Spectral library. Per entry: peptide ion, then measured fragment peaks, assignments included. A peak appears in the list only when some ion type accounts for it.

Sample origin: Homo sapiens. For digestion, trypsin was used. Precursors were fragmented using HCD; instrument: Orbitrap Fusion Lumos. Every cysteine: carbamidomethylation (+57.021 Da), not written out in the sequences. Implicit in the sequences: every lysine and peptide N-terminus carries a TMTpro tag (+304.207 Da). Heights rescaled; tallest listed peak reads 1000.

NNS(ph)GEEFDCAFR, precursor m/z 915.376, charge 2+
• m/z=120.081, I=22 F immonium
• m/z=175.119, I=95 y1
• m/z=305.160, I=29 y2-NH3
• m/z=305.214, I=22 intact tag
• m/z=419.257, I=54 b1
• m/z=533.300, I=29 b2
• m/z=553.254, I=287 y4
• m/z=602.321, I=72 b3-H3PO4
• m/z=668.281, I=25 y5
• m/z=788.384, I=22 b5-H3PO4
• m/z=815.348, I=65 y6
• m/z=866.387, I=1000 precursor-H3PO4^2+
• m/z=906.371, I=32 precursor-H2O^2+
• m/z=917.426, I=33 b6-H3PO4
• m/z=944.390, I=63 y7
• m/z=1015.403, I=25 b6
• m/z=1130.453, I=163 y9
• m/z=1179.520, I=85 b8-H3PO4
• m/z=1199.474, I=45 y10-H3PO4
• m/z=1277.498, I=22 b8
• m/z=1313.517, I=54 y11-H3PO4
Conf.: confident

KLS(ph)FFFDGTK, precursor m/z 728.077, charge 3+
• m/z=305.214, I=87 intact tag
• m/z=369.262, I=50 b1^2+
• m/z=425.803, I=54 b2^2+
• m/z=451.320, I=294 y1
• m/z=460.314, I=89 b3-H3PO4^2+
• m/z=533.848, I=56 b4-H3PO4^2+
• m/z=607.383, I=81 b5-H3PO4^2+
• m/z=609.389, I=241 y3
• m/z=680.918, I=43 b6-H3PO4^2+
• m/z=681.417, I=44 b6-H3PO4^2+ M+1
• m/z=695.416, I=456 precursor-H3PO4^3+
• m/z=695.750, I=1000 precursor-H3PO4^3+ M+1
• m/z=724.415, I=115 y4
• m/z=738.430, I=70 b7-H3PO4^2+
• m/z=738.932, I=99 b7-H3PO4^2+ M+1
• m/z=807.416, I=60 b8-NH3^2+
• m/z=871.483, I=110 y5
• m/z=1018.552, I=50 y6
Conf.: fairly confident